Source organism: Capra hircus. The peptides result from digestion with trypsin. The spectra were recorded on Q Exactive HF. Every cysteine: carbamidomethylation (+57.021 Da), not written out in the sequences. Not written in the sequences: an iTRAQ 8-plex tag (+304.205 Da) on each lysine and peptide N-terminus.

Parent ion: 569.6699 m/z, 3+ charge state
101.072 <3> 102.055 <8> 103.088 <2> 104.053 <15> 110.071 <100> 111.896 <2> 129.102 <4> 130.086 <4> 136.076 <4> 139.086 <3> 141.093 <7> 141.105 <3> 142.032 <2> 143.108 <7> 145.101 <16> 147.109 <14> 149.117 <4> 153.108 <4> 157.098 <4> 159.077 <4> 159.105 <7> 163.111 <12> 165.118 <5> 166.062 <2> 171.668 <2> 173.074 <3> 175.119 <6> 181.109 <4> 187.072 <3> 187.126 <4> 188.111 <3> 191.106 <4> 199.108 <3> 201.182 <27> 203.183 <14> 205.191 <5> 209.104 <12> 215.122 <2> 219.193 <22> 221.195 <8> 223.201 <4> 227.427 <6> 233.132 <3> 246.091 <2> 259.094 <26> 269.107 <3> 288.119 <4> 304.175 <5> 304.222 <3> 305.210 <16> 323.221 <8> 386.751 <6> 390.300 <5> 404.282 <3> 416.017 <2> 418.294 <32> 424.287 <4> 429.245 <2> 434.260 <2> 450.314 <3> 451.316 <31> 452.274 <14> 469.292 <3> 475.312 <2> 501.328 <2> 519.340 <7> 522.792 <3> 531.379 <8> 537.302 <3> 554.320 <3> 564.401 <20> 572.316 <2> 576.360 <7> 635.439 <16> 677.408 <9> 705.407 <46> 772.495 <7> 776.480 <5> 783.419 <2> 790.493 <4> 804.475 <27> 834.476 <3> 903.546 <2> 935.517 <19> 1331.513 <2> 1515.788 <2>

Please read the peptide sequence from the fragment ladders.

Charge 3+ and m/z 569.6699 put the neutral mass of the precursor at 1705.988 Da.

Reading the y ions from the C-terminus, with water plus a proton (19.018) as the start:
y1 451.316: +432.298 = K(+304.21)
y2 564.401: +113.085 = L/I
y3 635.439: +71.038 = A
y4 772.495: +137.056 = H
y5 903.546: +131.051 = M
Taking the last y ion from MH+ leaves 803.45 = an unresolved gap

b ions in order from the N-terminus, measured from a proton (1.007):
b1 418.294: +417.287 = L/I with the terminal +304.21
b2 519.340: +101.046 = T
b3 576.360: +57.020 = G
b4 705.407: +129.047 = E
b5 804.475: +99.068 = V
b6 935.517: +131.042 = M

The spectrum matches ITGEVMHALK, whose calculated mass is 1706.001 Da. These steps cannot tell L from I.

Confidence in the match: secure
Interpreted peaks:
451.316  y1
564.401  y2
635.439  y3
772.495  y4
386.751  y4++
903.546  y5
452.274  y5++
418.294  b1
519.340  b2
576.360  b3
705.407  b4
804.475  b5
935.517  b6
572.316  b8++
501.328  b2-H2O
390.300  a1
677.408  a4
776.480  a5
159.077  TG internal
181.109  HA-CO internal
187.072  GE internal
209.104  HA internal
269.107  MH internal
288.119  TGE internal
102.055  imm. E
104.053  imm. M
110.071  imm. H
305.210  cleaved tag